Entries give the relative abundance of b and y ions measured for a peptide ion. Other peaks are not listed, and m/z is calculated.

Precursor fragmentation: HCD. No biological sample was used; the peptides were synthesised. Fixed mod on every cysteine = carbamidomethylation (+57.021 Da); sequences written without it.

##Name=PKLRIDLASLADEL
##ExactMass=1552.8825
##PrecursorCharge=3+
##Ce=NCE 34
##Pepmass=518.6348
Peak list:
132.102 88 <y(1)>;
226.155 8 <b(2)>;
261.145 4 <y(2)>;
339.239 2 <b(3)>;
362.229 5 <b(6)^2+>;
376.171 2 <y(3)>;
418.771 9 <b(7)^2+>;
454.290 29 <b(8)^2+>;
495.340 4 <b(4)>;
497.806 100 <b(9)^2+>;
554.348 81 <b(10)^2+>;
589.866 53 <b(11)^2+>;
608.424 2 <b(5)>;
647.380 57 <b(12)^2+>;
711.901 15 <b(13)^2+>;
723.451 12 <b(6)>;
836.535 10 <b(7)>;
907.572 21 <b(8)>;
994.604 29 <b(9)>;
1107.688 7 <b(10)>;
1178.726 4 <b(11)>;
1293.753 6 <b(12)>
$$$$

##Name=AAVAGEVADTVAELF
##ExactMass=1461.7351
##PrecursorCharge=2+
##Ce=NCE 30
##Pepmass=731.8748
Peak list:
166.086 88 <y(1)>;
242.150 28 <b(3)>;
279.170 100 <y(2)>;
370.208 15 <b(5)>;
499.251 30 <b(6)>;
598.320 35 <b(7)>;
885.431 34 <b(10)>;
984.500 20 <b(11)>;
1055.537 22 <b(12)>
$$$$

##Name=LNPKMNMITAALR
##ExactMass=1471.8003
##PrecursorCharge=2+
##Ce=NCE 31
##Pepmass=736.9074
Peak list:
175.119 11 <y(1)>;
228.134 9 <b(2)>;
288.203 1 <y(2)>;
325.187 3 <b(3)>;
359.240 2 <y(3)>;
430.277 3 <y(4)>;
445.250 1 <y(8)^2+>;
531.325 10 <y(5)>;
574.818 14 <y(10)^2+>;
584.323 4 <b(5)>;
623.344 100 <y(11)^2+>;
644.409 10 <y(6)>;
680.365 10 <y(12)^2+>;
775.449 8 <y(7)>;
829.406 1 <b(7)>;
889.492 25 <y(8)>;
1020.533 45 <y(9)>;
1114.575 1 <b(10)>;
1148.628 6 <y(10)>;
1245.681 17 <y(11)>
$$$$

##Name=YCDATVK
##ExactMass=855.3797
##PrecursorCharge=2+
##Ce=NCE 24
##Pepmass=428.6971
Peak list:
147.113 15 <y(1)>;
246.181 7 <y(2)>;
324.101 19 <b(2)>;
347.165 6 <y(6)^2+>;
347.229 6 <y(3)>;
418.266 14 <y(4)>;
439.128 5 <b(3)>;
510.165 1 <b(4)>;
533.293 84 <y(5)>;
611.213 2 <b(5)>;
693.324 100 <y(6)>
$$$$

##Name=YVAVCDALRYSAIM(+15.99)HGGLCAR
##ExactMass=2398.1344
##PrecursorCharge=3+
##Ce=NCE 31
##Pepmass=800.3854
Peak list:
175.119 13 <y(1)>;
263.139 89 <b(2)>;
334.176 65 <b(3)>;
385.690 11 <y(7)^2+>;
433.245 8 <b(4)>;
459.208 13 <y(8)^2+>;
576.292 10 <y(5)>;
633.314 47 <y(6)>;
754.366 7 <y(13)^2+>;
770.373 35 <y(7)>;
846.427 31 <y(15)^2+>;
903.941 14 <y(16)^2+>;
917.408 15 <y(8)>;
983.956 64 <y(17)^2+>;
1033.490 36 <y(18)^2+>;
1069.009 100 <y(19)^2+>;
1118.543 6 <y(20)^2+>;
1369.657 9 <b(12)>
$$$$

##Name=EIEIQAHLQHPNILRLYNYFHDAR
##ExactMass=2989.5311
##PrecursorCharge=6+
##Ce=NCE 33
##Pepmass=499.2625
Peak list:
175.119 14 <y(1)>;
243.134 8 <b(2)>;
246.156 100 <y(2)>;
249.625 28 <y(4)^2+>;
323.159 5 <y(5)^2+>;
361.183 36 <y(3)>;
404.690 4 <y(6)^2+>;
452.227 3 <y(10)^3+>;
461.712 3 <y(7)^2+>;
489.921 4 <y(11)^3+>;
498.242 55 <y(4)>;
527.616 5 <y(12)^3+>;
565.630 19 <y(13)^3+>;
597.981 57 <y(14)^3+>;
643.667 15 <y(15)^3+>;
645.310 18 <y(5)>;
677.836 3 <y(10)^2+>;
724.048 10 <y(17)^3+>;
734.378 10 <y(11)^2+>;
769.735 7 <y(18)^3+>;
790.920 9 <y(12)^2+>;
793.414 5 <y(19)^3+>;
847.942 21 <y(13)^2+>;
896.468 35 <y(14)^2+>;
939.480 4 <b(23)^3+>
$$$$

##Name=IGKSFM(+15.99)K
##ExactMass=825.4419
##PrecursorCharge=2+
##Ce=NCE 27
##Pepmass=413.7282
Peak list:
147.113 11 <y(1)>;
171.113 9 <b(2)>;
294.148 7 <y(2)>;
299.208 3 <b(3)>;
328.675 23 <y(5)^2+>;
340.675 1 <b(6)^2+>;
357.186 51 <y(6)^2+>;
386.240 3 <b(4)>;
441.217 6 <y(3)>;
528.249 38 <y(4)>;
533.308 2 <b(5)>;
656.344 17 <y(5)>;
680.344 5 <b(6)>;
713.365 100 <y(6)>
$$$$